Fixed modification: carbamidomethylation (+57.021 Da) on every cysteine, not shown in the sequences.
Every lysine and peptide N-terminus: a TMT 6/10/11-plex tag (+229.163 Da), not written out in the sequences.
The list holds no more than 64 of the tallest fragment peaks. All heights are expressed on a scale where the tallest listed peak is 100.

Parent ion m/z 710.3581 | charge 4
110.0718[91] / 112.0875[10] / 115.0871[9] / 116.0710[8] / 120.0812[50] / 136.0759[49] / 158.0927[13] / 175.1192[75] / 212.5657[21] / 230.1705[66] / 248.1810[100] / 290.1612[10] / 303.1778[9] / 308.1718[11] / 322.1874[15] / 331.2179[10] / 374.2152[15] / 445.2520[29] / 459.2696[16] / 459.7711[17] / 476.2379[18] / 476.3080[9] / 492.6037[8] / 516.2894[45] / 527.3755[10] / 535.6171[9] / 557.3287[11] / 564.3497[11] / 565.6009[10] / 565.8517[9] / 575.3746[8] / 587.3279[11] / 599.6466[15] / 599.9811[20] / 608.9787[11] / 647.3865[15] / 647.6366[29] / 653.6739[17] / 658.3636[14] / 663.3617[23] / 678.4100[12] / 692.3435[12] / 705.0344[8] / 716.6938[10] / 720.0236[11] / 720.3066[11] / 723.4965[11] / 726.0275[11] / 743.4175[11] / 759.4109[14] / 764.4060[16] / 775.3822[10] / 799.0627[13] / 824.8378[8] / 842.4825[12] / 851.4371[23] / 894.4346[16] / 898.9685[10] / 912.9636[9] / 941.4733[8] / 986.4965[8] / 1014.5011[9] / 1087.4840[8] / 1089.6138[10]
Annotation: 175.1192: y1, 303.1778: y3, 374.2152: y4, 445.2520: y5, 516.2894: y6, 663.3617: y7, 764.4060: y8, 851.4371: y9, 1014.5011: y10, 476.2379: b2, 720.3066: b4, 492.6037: b8^3, 535.6171: b9^3, 912.9636: b11^2, 608.9787: b11^3, 692.3435: b13^3, 726.0275: b14^3, 158.0927: y1-NH3, 112.0875: imm(R-NH3), 120.0812: imm(F), 136.0759: imm(Y), 230.1705: whole tag
Leading candidate: MDEDRLKEEGYYSTFAAAGAR, 99%
Mods: only the fixed ones | Chemical formula: C118[13C]8H194N30[15N]2O40S | Calculated mass: 2837.4060 Da | Bond coverage: 13 of 20 | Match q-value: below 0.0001 | Source protein: Aconitate hydratase B (Synpcc7942_0903, Q31PT6) | Position in protein: 732-752 | Order not fixed by the main ion series: M1-D2, E3-D4, R5-E8, G10-Y11, G19-A20

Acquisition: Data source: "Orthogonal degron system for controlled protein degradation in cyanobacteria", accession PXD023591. Source organism: Synechococcus elongatus PCC 7942 = FACHB-805. Sample details: strain: PCC 7942; method: TMT labelling, nanoLC-MS/MS Q Exactive HF-X, HCD DDA; mixed conditions: uninduced, 2 h induced, 4 h induced degron system (3 replicates each). Digestion enzyme: trypsin.